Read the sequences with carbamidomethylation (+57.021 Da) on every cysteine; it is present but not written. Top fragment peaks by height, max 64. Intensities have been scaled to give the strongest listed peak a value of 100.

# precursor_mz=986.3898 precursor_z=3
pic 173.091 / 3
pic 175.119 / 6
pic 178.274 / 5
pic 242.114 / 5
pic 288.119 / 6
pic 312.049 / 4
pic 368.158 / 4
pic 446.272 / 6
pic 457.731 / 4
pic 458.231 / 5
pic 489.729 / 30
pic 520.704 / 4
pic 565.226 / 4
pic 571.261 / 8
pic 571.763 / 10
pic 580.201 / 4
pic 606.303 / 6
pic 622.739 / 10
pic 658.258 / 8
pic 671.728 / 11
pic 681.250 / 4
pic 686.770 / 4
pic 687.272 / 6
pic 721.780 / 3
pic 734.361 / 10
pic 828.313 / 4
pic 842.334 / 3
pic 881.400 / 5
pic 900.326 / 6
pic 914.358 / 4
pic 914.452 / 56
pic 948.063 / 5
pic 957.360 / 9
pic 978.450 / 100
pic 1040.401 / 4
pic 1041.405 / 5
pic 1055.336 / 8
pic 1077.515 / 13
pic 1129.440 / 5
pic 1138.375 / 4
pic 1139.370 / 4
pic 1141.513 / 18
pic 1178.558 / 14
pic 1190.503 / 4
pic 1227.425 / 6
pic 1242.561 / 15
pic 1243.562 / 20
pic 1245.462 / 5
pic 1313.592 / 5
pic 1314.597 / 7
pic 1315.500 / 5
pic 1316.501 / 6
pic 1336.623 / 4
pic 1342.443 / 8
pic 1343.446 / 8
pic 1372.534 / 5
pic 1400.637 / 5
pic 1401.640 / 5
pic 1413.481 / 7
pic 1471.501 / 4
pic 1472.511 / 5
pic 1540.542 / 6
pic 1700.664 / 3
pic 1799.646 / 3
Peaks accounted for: 175.119 -> y1 +R, 446.272 -> y4 +SAL, 606.303 -> y5 +C, 734.361 -> y6 +Q, 881.400 -> y7 +M(+15.99), 978.450 -> y8 +P, 489.729 -> y8²⁺, 1141.513 -> y9 +Y, 571.261 -> y9²⁺, 1242.561 -> y10 +T, 1313.592 -> y11 +A, 1400.637 -> y12 +S, 1055.336 -> b8, 1227.425 -> b10 +TA, 1342.443 -> b11 +D, 671.728 -> b11²⁺, 1413.481 -> b12 +A, 914.452 -> y8-CH4SO, 457.731 -> y8-CH4SO²⁺, 1077.515 -> y9-CH4SO, 1178.558 -> y10-CH4SO, 1336.623 -> y12-CH4SO, 580.201 -> b5-H3PO4, 681.250 -> b6-H3PO4, 828.313 -> b7-H3PO4, 957.360 -> b8-H3PO4, 1138.375 -> b9-H2O, 1129.440 -> b10-H3PO4, 565.226 -> b10-H3PO4²⁺, 622.739 -> b11-H3PO4²⁺, 1315.500 -> b12-H3PO4, 658.258 -> b12-H3PO4²⁺, 1372.534 -> b13-H3PO4, 686.770 -> b13-H3PO4²⁺, 173.091 -> internal TA, 288.119 -> internal TAD, 368.158 -> internal EHT, 458.231 -> y8-CH4SO²⁺ isotope, 571.763 -> y9²⁺ isotope, 687.272 -> b13-H3PO4²⁺ isotope, 1139.370 -> b9-H2O isotope, 1243.562 -> y10 isotope, 1314.597 -> y11 isotope, 1316.501 -> b12-H3PO4 isotope, 1343.446 -> b11 isotope, 1401.640 -> y12 isotope
Match: S(+79.97)DEEHTFETADAGSSATYPM(+15.99)QCSALR
Estimated confidence: fair
Other contenders: SDEEHT(+79.97)FETADAGSSATYPM(+15.99)QCSALR, speculative
The peaks do not settle the modification site.
Neutral mass: 2956.148 Da

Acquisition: The study covers Saccharomyces cerevisiae and Homo sapiens. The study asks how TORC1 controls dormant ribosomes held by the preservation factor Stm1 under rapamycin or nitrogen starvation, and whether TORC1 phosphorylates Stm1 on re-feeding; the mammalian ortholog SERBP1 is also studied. Sample conditions: extract: phosphopeptides (Fe(III)-IMAC enrichment). These spectra were measured on Orbitrap Fusion Lumos.